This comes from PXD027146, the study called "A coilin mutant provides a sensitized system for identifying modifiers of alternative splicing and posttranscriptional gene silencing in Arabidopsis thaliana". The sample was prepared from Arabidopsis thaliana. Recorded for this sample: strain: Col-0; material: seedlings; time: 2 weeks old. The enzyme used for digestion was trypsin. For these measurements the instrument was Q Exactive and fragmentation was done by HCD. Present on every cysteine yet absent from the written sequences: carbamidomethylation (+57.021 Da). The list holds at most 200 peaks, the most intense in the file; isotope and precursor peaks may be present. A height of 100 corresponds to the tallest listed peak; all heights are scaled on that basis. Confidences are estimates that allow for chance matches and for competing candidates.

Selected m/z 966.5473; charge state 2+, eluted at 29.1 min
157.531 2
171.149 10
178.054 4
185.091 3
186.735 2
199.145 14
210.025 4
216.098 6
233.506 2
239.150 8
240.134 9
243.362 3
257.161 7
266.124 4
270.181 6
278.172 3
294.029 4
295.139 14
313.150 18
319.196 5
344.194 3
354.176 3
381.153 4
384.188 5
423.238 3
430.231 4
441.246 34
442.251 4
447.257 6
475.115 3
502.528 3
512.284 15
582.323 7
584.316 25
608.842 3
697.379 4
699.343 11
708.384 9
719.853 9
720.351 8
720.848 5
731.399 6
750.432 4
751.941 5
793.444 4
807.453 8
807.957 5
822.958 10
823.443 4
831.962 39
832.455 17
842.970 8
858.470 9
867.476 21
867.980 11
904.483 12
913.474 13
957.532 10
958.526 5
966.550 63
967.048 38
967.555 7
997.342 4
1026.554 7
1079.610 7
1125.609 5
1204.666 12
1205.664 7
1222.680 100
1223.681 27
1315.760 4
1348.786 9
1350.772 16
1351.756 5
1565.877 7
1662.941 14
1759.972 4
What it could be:
  VVAPSQKPVITIDHQATK (confidence 0.99)
PTMs: none | Calculated mass: 1931.0840 Da | Bond coverage: 13 of 17 | Neutral mass: 1931.080 Da
Matched peaks: 171.149 [a2]; 185.091 [int. PS]; 199.145 [b2]; 216.098 [int. SQ]; 257.161 [int. QK]; 266.124 [int. HQ]; 270.181 [b3]; 295.139 [int. PSQ-18]; 313.150 [int. PSQ]; 319.196 [y3]; 344.194 [int. SQK]; 381.153 [int. DHQ]; 384.188 [int. APSQ]; 430.231 [y4-17]; 441.246 [int. PSQK]; 442.251 [int. PSQK isotope]; 447.257 [y4]; 582.323 [b6]; 584.316 [y5]; 699.343 [y6]; 731.399 [y13-17(2+)]; 807.453 [b15(2+)]; 807.957 [b15(2+) isotope]; 822.958 [y15-18(2+)]; 823.443 [y15-17(2+)]; 831.962 [y15(2+)]; 842.970 [b16(2+)]; 858.470 [y16-18(2+)]; 867.476 [y16(2+)]; 867.980 [y16(2+) isotope]; 913.474 [y8]; 957.532 [prec-18(2+)]; 966.550 [prec(2+)]; 967.048 [prec(2+) isotope]; 967.555 [prec(2+) 2nd isotope]; 1026.554 [y9]; 1125.609 [y10]; 1204.666 [y11-18]; 1205.664 [y11-18 isotope]; 1222.680 [y11]; 1223.681 [y11 isotope]; 1348.786 [b13]; 1350.772 [y12]; 1565.877 [y14]; 1662.941 [y15]